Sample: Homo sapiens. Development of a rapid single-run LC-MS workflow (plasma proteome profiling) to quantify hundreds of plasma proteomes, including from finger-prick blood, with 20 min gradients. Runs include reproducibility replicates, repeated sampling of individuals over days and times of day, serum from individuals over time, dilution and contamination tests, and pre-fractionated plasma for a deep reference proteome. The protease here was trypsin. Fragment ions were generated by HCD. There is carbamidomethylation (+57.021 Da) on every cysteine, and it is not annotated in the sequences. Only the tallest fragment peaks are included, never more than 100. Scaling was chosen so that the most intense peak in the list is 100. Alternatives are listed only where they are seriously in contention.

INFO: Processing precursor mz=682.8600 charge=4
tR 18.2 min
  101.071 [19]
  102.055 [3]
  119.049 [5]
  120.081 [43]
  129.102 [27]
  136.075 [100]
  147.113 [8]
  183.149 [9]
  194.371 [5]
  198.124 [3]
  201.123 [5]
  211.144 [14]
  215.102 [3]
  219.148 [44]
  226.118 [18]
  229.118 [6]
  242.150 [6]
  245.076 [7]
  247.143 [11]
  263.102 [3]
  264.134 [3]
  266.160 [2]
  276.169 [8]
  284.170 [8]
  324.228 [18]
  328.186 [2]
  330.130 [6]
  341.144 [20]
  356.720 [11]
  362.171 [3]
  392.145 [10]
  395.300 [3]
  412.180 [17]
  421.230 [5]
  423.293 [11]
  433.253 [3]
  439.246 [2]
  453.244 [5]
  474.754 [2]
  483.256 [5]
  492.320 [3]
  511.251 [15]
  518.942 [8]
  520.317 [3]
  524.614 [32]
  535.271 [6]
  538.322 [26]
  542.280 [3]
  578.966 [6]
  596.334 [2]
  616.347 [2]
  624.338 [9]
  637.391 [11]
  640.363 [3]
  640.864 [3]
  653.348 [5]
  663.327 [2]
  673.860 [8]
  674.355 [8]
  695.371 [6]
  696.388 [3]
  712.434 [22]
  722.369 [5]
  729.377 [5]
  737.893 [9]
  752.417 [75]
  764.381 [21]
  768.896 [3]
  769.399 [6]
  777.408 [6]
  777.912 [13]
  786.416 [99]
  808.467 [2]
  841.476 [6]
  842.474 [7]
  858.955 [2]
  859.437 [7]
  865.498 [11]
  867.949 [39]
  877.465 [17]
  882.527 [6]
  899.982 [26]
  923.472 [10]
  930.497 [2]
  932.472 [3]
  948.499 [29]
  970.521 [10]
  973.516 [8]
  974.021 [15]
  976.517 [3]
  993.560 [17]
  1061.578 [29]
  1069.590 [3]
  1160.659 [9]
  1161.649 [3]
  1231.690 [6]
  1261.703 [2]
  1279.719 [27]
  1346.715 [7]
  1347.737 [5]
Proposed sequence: PLLVDVDLQ[+0.9840]YPQDAVLALTQNHHK, probability 0.50; or PLLVDVDLQYPQDAVLALTQNHHK at M+1, probability 0.45
The extra dalton could be deamidation or an isotope peak.
Species: Homo sapiens
Neutral mass: 2727.411 Da
Ion assignments, assuming the first: 101.071 -> imm(Q), 129.102 -> y1-H2O+, 136.075 -> imm(Y), 147.113 -> y1+, 183.149 -> a2+, 198.124 -> internal PQ-CO, 201.123 -> internal DL-CO, 211.144 -> b2+, 215.102 -> internal VD, 226.118 -> internal PQ, 229.118 -> internal DL, 266.160 -> y2-H2O+, 284.170 -> y2+, 324.228 -> b3+, 328.186 -> internal LVD, 330.130 -> internal DVD, 341.144 -> internal PQD, 395.300 -> a4+, 412.180 -> internal PQDA, 421.230 -> y3+, 423.293 -> b4+, 474.754 -> y8++, 511.251 -> internal PQDAV, 520.317 -> b5-H2O+, 524.614 -> y14+++, 535.271 -> y4+, 538.322 -> b5+, 578.966 -> y15+++, 616.347 -> y11++, 624.338 -> internal PQDAVL, 637.391 -> b6+, 663.327 -> y5+, 673.860 -> y12++, 729.377 -> y13-NH3++, 737.893 -> y13++, 752.417 -> b7+, 764.381 -> y6+, 777.408 -> y14-H2O++, 777.912 -> y14-NH3++, 786.416 -> y14++, 865.498 -> b8+, 867.949 -> y15++, 877.465 -> y7+, 923.472 -> y16-H2O++, 930.497 -> y8-H2O+, 932.472 -> y16++, 948.499 -> y8+, 1061.578 -> y9+, 1160.659 -> y10+, 1231.690 -> y11+, 1346.715 -> y12+